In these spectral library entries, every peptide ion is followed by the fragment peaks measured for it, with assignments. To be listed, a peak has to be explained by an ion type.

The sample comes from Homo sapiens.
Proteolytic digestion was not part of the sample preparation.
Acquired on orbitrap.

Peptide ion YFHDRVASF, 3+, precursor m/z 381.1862
110.071(8) H immonium
120.081(100) F immonium
136.076(40) Y immonium
166.086(20) y1
253.119(2) y2
283.144(16) a2
285.133(3) internal FH
311.139(2) b2
351.652(1) b5-NH3++
407.207(4) y7-H2O++
416.210(2) y7++
442.240(2) internal DRVA
479.729(4) b8-H2O++
488.738(3) b8++
694.347(2) y6
719.327(20) b5
818.393(13) b6
861.439(5) a7
889.434(18) b7
Posterior probability: 0.99

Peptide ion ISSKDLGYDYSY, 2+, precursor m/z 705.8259
136.076(100) Y immonium
173.129(10) a2
182.081(46) y1
201.124(11) b2
229.117(1) internal DL
251.103(19) y2-H2O
269.113(41) y2
279.098(6) internal YD
336.118(6) internal GYD
366.128(2) internal DYS
418.194(3) internal SSKD
513.267(3) b5-H2O
531.276(11) b5
644.355(7) b6
701.382(3) b7
864.445(7) b8
961.457(5) b9-H2O
979.472(39) b9
Posterior probability: 0.99

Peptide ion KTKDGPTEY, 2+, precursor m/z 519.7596
84.045(4) E-H2O immonium
84.081(100) K-NH3 immonium
101.107(3) a1
102.055(7) E immonium
136.076(26) Y immonium
182.081(46) y1
212.139(2) b2-H2O
230.149(6) b2
293.112(36) y2-H2O
358.243(2) b3
420.710(3) b8-NH3++
473.272(3) b4
509.223(3) y4
510.757(3) prec-H2O++
710.379(18) b7-H2O
711.354(4) b7-NH3
728.387(12) b7
809.360(7) y7
839.419(16) b8-H2O
857.428(34) b8
892.400(9) y8-H2O
910.410(36) y8
Posterior probability: 0.99

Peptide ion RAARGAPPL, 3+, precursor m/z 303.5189
70.066(99) P immonium
112.087(5) R-NH3 immonium
200.150(5) a2
211.121(1) b2-NH3
214.130(6) internal RG
228.145(18) b2
229.155(5) y2
271.188(19) a3
285.164(2) internal ARG
299.182(43) b3
326.207(14) y3
389.225(1) b8++
583.344(66) b6
610.369(6) y6
680.394(100) b7
Posterior probability: 0.95

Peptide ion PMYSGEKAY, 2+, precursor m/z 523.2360
84.081(51) K-NH3 immonium
102.055(9) E immonium
104.053(8) M immonium
136.076(47) Y immonium
182.081(29) y1
201.105(100) a2
229.099(39) b2
253.114(7) y2
381.216(10) y3
392.162(8) b3
636.292(26) y6-H2O
654.308(18) y6
817.377(31) y7
948.396(13) y8
Posterior probability: 0.99

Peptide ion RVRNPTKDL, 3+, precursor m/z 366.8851
84.080(9) K-NH3 immonium
86.097(90) L/I immonium
88.040(2) D immonium
112.087(2) R-NH3 immonium
132.102(15) y1
206.643(5) b3++
247.128(7) y2
362.714(9) b6++
395.249(3) b3-NH3
418.248(6) b7-NH3++
475.267(6) b8-H2O++
509.295(7) b4-NH3
526.320(13) b4
707.390(5) b6-NH3
852.514(65) b7
949.529(13) b8-H2O
967.544(100) b8
1098.635(75) prec
Posterior probability: 0.99